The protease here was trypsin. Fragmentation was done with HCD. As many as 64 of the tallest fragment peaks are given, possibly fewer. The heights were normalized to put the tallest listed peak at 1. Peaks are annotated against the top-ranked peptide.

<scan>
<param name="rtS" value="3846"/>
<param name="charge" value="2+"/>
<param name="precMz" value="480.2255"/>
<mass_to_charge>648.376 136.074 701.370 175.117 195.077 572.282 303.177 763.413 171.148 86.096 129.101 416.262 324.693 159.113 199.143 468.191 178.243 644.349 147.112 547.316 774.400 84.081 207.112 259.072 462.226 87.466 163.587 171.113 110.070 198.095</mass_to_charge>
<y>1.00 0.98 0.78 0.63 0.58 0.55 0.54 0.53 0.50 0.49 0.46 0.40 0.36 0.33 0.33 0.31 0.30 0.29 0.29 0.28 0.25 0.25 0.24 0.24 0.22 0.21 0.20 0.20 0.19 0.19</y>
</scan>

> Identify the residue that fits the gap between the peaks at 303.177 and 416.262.
The residue matching the gap of 113.085 is leucine or isoleucine (L/I), residue mass 113.084.

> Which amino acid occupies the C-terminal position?
The residue is arginine (R).

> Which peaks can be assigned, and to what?
86.096 Imm-L/I
175.117 y1
259.072 b2
303.177 y2
416.262 y3
644.349 y5
701.370 y6

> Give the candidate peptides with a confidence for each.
{"[Gln->pyro-Glu]-QM[Oxidation]GPMIQR": "firm, 99%"}

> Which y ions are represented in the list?
y1, y2, y3, y5 and y6.

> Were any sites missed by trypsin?
The peptide contains none.

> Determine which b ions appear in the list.
b2.

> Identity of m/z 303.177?
What appears at m/z 303.177 is y2, namely the last 2 residues (QR), charge 1+.